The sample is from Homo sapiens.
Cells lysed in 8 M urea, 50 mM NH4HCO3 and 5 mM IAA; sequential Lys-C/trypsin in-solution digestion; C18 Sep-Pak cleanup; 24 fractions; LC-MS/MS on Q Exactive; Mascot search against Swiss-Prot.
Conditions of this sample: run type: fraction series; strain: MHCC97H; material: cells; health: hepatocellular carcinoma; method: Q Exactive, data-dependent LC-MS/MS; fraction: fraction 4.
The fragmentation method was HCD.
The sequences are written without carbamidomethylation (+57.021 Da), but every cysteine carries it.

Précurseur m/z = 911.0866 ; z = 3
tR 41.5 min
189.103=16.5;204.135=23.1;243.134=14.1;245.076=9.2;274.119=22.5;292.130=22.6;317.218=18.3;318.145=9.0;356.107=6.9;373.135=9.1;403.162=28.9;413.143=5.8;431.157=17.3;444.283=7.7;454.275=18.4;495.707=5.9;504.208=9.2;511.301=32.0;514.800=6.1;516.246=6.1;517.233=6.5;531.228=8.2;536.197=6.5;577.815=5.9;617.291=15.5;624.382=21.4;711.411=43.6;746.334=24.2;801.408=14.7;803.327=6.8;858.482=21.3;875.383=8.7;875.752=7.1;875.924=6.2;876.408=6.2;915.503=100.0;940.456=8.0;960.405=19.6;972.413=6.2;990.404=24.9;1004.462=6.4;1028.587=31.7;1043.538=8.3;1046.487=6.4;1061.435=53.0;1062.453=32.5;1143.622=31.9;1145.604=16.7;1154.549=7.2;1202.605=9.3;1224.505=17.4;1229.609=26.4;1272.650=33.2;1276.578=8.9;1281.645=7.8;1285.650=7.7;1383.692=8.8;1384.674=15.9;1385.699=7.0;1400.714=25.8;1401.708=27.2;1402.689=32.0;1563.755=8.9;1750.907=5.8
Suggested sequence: (+43.01)-M(+15.99)SFGEIEEDAYQEDLGFSLGHLGK
Confidence: 0.90
Modified residues: carbamylation on the N-terminus and oxidation on M1 | Formula: C119H175N29O43S | Calculated monoisotopic mass: 2730.2119 Da | Matched intensity: 48% | Cleavages seen: 14 of 23 | From protein: U4/U6 small nuclear ribonucleoprotein Prp31 (PRPF31, Q8WWY3) | Position in protein: 378-401 | Observed mass: 2730.238 Da | Stretches of unproven order: M1-I6, E7-A10, G23-K24
Annotated peaks: 204.135 (y2); 274.119 (int(SFG-H2O)); 292.130 (int(SFG)); 317.218 (y3); 373.135 (int(QED)); 454.275 (y4); 511.301 (y5); 514.800 (y10^2); 536.197 (int(YQED)); 624.382 (y6); 711.411 (y7); 858.482 (y8); 915.503 (y9); 1004.462 (y18^2); 1028.587 (y10); 1143.622 (y11); 1272.650 (y12); 1383.692 (y13-NH3); 1400.714 (y13); 1401.708 (y13 isotope); 1563.755 (y14)